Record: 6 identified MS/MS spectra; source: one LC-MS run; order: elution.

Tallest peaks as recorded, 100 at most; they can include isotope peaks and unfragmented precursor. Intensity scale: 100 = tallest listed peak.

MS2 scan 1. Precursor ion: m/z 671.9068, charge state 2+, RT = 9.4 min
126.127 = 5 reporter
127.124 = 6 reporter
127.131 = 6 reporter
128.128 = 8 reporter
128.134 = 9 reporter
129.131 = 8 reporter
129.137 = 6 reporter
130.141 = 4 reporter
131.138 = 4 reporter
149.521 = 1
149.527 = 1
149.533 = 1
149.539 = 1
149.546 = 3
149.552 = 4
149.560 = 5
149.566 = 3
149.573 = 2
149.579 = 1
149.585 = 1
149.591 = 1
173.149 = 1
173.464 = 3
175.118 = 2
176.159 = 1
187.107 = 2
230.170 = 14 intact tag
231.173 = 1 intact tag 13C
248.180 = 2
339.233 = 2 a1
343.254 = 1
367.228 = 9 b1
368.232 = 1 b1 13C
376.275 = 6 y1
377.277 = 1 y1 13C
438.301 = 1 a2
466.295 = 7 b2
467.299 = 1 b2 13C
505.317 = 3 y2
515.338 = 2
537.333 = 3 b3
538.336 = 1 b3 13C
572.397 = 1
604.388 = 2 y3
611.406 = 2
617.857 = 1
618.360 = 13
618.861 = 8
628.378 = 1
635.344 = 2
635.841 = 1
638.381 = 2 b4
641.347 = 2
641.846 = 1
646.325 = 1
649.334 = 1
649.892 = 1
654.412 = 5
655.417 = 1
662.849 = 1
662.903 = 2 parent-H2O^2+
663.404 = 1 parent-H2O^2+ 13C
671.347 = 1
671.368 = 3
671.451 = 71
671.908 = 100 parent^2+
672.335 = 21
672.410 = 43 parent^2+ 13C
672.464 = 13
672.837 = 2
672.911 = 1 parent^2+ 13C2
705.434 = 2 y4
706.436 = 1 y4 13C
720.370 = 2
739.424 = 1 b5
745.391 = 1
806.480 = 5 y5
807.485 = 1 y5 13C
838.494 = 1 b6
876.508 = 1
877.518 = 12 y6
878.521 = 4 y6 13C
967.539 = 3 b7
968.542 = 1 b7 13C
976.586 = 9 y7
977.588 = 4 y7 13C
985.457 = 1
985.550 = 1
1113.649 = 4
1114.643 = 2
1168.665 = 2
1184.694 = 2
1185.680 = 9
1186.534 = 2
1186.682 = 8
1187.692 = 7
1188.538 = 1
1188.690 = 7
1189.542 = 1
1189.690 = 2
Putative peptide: (tmt)-HVATTVEK(tmt), probability 99%
Modified residues: a TMT 6/10/11-plex tag on the N-terminus and a TMT 6/10/11-plex tag on K8
Calculated mass: 1341.8022 Da
Mass error: -2.3 ppm
Share of listed intensity explained: 56%
From protein: Zn(2)-C6 fungal-type domain-containing protein (CTHT_0031690, G0S4N9)
Protein positions: 96-103
Protein's organism: Chaetomium thermophilum

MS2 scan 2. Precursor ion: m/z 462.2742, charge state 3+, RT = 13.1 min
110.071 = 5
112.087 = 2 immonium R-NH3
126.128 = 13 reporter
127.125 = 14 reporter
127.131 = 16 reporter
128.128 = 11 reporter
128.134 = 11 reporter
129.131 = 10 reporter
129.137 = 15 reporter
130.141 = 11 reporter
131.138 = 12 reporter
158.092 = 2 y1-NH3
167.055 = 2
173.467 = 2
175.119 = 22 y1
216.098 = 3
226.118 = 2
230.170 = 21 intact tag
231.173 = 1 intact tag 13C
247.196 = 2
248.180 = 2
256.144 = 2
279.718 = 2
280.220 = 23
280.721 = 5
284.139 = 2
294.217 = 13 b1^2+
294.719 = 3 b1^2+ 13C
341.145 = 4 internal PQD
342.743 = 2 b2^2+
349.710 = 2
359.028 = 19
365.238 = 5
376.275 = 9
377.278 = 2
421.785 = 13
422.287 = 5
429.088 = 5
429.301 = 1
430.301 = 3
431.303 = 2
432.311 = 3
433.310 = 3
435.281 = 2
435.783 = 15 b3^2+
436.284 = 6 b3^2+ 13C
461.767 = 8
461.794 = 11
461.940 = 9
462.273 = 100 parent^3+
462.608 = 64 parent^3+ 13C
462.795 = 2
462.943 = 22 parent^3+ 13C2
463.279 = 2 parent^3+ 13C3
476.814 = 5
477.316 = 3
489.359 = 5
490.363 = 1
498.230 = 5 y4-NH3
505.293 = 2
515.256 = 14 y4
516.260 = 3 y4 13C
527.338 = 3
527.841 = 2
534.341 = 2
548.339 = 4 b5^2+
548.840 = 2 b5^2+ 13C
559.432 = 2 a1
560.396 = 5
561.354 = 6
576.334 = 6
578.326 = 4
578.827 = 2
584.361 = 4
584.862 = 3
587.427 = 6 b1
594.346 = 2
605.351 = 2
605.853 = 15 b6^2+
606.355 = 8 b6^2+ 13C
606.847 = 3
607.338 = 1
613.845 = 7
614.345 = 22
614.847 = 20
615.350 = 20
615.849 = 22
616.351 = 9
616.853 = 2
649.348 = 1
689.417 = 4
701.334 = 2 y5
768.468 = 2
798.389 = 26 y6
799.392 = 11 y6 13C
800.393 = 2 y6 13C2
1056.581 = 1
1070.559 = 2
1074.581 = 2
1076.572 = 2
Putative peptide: (tmt)-K(tmt)PWPQDR, probability 95%
Modified residues: a TMT 6/10/11-plex tag on the N-terminus and a TMT 6/10/11-plex tag on K1
Calculated mass: 1383.8029 Da
Mass error: -1.5 ppm
Share of listed intensity explained: 60%
From protein: HTH La-type RNA-binding domain-containing protein (CTHT_0009940, G0S0G5)
Protein positions: 1013-1019
Protein's organism: Chaetomium thermophilum

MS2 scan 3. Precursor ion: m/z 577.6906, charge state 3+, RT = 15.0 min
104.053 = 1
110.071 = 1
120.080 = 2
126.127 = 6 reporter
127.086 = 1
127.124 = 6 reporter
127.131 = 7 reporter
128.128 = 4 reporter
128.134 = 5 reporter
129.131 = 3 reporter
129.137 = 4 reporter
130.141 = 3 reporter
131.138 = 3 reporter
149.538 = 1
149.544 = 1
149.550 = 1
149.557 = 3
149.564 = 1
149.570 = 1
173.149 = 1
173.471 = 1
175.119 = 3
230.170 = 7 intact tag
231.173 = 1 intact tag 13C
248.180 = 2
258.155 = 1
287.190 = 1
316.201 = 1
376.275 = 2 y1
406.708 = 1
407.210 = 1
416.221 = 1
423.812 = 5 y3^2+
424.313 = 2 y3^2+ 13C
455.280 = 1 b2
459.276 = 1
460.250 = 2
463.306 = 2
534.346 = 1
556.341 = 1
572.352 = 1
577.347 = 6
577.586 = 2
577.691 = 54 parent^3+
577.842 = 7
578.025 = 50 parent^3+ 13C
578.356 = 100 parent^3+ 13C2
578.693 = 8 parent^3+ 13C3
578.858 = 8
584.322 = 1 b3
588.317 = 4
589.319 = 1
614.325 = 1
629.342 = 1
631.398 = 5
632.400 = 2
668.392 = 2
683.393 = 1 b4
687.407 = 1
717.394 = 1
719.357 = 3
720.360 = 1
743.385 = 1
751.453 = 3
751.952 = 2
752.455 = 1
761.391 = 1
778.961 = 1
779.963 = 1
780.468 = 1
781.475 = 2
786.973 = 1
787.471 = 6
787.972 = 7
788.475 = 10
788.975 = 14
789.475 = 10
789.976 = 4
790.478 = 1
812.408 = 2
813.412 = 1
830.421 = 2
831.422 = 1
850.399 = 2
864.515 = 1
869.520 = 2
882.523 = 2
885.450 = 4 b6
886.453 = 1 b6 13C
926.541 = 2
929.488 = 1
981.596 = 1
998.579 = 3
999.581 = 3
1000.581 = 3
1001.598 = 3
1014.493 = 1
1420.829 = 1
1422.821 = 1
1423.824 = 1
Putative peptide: (tmt)-PQEVSDIK(tmt)K(tmt), probability 90%
Modified residues: a TMT 6/10/11-plex tag on the N-terminus, a TMT 6/10/11-plex tag on K8 and a TMT 6/10/11-plex tag on K9
Calculated mass: 1730.0547 Da
Mass error: -2.7 ppm
Share of listed intensity explained: 62%
From protein: 60S ribosomal protein L38-like protein (CTHT_0065470, G0SG89)
Protein positions: 2-10
Protein's organism: Chaetomium thermophilum

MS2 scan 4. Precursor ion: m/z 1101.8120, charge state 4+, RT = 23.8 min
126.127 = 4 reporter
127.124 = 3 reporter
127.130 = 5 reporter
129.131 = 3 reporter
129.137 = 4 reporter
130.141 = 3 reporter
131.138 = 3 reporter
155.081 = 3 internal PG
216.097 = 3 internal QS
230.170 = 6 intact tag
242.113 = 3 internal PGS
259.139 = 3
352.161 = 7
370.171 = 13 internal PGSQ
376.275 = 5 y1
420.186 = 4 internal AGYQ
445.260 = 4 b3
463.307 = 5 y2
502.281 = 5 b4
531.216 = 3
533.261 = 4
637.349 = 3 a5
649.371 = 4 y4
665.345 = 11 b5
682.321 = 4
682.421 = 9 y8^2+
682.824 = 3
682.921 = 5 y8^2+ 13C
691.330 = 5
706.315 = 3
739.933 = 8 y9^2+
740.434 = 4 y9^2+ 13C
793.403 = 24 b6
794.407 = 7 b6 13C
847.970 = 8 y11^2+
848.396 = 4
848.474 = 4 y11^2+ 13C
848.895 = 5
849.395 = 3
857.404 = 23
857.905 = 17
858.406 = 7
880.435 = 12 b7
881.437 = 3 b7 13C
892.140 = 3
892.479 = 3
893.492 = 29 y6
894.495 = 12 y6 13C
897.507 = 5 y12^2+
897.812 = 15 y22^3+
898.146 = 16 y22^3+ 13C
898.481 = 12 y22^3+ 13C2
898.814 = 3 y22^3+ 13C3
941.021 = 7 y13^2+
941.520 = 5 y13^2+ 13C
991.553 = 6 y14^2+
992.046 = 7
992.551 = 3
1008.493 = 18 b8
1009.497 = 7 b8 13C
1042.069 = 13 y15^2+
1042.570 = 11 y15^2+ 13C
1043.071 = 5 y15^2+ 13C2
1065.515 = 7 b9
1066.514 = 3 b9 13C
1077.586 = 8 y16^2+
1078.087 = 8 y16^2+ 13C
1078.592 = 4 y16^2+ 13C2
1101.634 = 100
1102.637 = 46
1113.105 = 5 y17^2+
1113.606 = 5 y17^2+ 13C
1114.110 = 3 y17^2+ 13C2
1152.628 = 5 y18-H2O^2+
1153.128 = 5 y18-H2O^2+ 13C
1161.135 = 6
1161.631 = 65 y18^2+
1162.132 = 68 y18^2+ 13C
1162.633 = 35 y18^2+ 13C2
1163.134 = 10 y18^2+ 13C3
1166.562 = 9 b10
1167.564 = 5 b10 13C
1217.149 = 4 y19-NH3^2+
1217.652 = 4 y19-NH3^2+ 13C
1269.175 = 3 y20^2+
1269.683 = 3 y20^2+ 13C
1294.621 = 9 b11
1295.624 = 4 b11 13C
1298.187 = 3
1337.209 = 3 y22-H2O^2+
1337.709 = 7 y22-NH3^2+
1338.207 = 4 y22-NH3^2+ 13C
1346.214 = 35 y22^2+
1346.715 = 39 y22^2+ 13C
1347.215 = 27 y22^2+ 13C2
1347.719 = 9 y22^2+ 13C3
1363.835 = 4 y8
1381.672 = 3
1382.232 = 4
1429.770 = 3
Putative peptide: (tmt)-SGAGYQSQGTQSFNAPGSQPAATTSVTDDLK(tmt)PFGESK(tmt), probability 99%
Modified residues: a TMT 6/10/11-plex tag on the N-terminus, a TMT 6/10/11-plex tag on K31 and a TMT 6/10/11-plex tag on K37
Calculated mass: 4403.2126 Da
Mass error: +1.4 ppm
Share of listed intensity explained: 73%
From protein: RNA polymerase II degradation factor 1 (CTHT_0035110, G0S6P4)
Protein positions: 812-848
Protein's organism: Chaetomium thermophilum

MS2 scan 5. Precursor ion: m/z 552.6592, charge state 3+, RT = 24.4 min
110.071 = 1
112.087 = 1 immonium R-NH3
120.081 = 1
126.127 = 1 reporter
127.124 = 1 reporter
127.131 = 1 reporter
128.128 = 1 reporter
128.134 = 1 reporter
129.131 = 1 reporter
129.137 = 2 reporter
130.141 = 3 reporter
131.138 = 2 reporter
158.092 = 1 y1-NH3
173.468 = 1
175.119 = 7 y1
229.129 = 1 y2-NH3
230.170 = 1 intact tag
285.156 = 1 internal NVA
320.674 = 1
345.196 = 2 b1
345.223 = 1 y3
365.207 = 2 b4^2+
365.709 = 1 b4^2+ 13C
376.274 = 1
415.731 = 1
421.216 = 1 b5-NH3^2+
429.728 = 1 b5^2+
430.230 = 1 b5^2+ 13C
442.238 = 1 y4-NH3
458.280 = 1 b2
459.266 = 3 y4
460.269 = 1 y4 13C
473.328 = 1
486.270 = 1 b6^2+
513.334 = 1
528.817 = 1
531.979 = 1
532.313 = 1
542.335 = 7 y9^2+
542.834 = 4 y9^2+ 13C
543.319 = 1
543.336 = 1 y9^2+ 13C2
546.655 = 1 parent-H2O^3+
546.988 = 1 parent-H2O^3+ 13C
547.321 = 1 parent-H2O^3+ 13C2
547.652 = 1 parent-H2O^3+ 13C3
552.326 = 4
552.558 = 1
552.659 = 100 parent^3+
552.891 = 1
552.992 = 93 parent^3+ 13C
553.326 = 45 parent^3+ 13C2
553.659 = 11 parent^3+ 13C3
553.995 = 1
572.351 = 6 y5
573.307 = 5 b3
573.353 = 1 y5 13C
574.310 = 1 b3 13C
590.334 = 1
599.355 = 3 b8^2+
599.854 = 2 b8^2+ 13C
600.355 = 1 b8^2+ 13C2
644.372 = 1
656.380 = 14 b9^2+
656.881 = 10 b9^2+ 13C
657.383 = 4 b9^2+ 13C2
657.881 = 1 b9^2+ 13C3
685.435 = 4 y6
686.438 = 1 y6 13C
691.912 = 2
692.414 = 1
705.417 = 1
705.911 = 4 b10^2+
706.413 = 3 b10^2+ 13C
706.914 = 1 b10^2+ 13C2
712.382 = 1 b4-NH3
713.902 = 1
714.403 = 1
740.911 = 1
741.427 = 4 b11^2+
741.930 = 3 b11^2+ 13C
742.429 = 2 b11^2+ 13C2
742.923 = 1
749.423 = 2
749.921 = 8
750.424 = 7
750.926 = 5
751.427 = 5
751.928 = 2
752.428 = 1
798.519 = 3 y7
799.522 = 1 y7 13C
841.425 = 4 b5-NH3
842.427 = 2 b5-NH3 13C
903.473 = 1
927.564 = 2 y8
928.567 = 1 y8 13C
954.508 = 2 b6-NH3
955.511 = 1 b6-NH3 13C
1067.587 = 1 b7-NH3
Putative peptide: (tmt)-DIDRELLLNVAR, probability 99%
Modified residues: a TMT 6/10/11-plex tag on the N-terminus
Calculated mass: 1654.9569 Da
Mass error: -0.7 ppm
Share of listed intensity explained: 88%
From protein: T-complex protein 1 subunit zeta (CTHT_0019120, G0S2Z9)
Protein positions: 142-153
Protein's organism: Chaetomium thermophilum

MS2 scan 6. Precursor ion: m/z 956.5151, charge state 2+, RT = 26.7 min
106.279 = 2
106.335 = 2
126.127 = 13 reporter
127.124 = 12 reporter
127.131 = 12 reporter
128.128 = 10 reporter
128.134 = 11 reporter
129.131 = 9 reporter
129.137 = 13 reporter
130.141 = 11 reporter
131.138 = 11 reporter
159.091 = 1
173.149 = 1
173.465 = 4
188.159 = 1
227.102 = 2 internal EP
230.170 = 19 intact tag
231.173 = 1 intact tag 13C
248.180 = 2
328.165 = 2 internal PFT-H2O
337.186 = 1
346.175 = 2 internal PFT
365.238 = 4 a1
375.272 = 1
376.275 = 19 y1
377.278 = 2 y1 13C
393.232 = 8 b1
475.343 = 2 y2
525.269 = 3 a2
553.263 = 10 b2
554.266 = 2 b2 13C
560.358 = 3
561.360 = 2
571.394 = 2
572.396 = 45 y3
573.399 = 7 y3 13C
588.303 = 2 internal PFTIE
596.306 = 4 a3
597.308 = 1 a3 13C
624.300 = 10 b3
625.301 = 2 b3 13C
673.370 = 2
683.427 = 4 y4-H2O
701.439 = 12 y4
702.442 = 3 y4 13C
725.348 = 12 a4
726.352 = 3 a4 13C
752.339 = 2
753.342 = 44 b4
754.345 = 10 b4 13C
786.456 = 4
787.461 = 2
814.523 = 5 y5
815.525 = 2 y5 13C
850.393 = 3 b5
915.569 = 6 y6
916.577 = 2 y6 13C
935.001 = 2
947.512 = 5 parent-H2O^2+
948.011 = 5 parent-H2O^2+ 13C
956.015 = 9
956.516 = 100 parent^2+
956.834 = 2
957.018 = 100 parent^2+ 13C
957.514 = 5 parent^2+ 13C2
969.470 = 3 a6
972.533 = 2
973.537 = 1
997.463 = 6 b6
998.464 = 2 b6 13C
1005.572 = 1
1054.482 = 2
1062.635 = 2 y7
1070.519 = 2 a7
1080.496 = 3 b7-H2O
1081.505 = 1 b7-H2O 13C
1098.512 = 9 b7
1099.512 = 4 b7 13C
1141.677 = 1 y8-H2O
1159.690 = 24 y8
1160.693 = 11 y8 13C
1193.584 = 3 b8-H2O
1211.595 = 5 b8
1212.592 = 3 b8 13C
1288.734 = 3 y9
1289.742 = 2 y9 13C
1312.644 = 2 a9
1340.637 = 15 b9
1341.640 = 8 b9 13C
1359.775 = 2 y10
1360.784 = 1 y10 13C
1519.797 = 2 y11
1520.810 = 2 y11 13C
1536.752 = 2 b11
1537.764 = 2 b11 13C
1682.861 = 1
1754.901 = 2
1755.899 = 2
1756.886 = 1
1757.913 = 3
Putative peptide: (tmt)-YC(cam)AEPFTIEPVK(tmt), probability 99%
Modified residues: a TMT 6/10/11-plex tag on the N-terminus, carbamidomethylation on C2 and a TMT 6/10/11-plex tag on K12
Calculated mass: 1911.0218 Da
Mass error: -3.2 ppm
Share of listed intensity explained: 92%
From protein: phenylalanine--tRNA ligase (CTHT_0024970, G0S5P2)
Protein positions: 268-279
Protein's organism: Chaetomium thermophilum

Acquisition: The biological source of the sample is Thermochaetoides thermophila. Recorded for this sample: strain: CGMCC 3.17990; material: mycelium; medium: CCM medium; time: 3 days growth; temperature: 30, 50 and 55 °C mixed in one TMT set; fraction: 2. The protein sample was treated with trypsin for digestion. Tandem mass spectra were obtained on Q Exactive Plus by means of HCD fragmentation.